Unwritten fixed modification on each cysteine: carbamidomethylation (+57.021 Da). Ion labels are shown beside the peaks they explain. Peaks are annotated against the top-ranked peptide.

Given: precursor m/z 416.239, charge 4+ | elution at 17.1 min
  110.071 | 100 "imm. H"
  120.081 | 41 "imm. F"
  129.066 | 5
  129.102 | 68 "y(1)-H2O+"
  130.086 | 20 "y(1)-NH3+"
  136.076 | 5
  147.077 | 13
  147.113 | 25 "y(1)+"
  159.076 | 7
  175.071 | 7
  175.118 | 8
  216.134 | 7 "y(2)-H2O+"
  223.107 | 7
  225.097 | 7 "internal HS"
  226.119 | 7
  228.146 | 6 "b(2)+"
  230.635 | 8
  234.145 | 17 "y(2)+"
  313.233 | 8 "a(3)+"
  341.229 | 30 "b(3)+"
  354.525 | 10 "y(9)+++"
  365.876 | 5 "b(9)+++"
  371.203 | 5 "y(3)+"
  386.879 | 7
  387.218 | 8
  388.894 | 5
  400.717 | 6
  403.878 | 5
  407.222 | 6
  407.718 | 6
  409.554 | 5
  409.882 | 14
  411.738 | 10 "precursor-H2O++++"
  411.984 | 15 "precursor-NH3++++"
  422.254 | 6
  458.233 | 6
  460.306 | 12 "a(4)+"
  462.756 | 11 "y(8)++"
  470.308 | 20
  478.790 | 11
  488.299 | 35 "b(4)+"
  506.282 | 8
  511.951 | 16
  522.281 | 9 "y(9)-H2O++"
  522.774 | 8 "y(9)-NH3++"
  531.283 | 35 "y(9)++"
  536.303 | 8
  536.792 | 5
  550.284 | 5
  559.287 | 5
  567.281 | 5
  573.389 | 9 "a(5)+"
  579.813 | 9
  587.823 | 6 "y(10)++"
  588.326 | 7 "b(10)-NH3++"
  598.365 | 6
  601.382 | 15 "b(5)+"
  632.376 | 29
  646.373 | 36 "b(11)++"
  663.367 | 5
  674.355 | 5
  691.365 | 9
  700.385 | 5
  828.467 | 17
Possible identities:
- RALFLHNRSPVHSK (confidence 0.99)
Chemical formula: C74H120N26O18
Monoisotopic mass: 1660.9274 Da
Matched intensity: 64%
Cleavages seen: 9 of 13
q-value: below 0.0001
Source protein: Integrin alpha-V (Itgav, P43406)
Location: 540-553
Species: Mus musculus
Precursor neutral mass: 1660.927 Da
Residues the ladder does not order: R1-A2, N7-S9, P10-V11

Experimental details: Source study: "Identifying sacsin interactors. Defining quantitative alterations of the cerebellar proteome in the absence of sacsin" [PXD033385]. Species listed for the study: Homo sapiens and Mus musculus. Proteins were proteolysed with trypsin. Note that fragmentation was by HCD.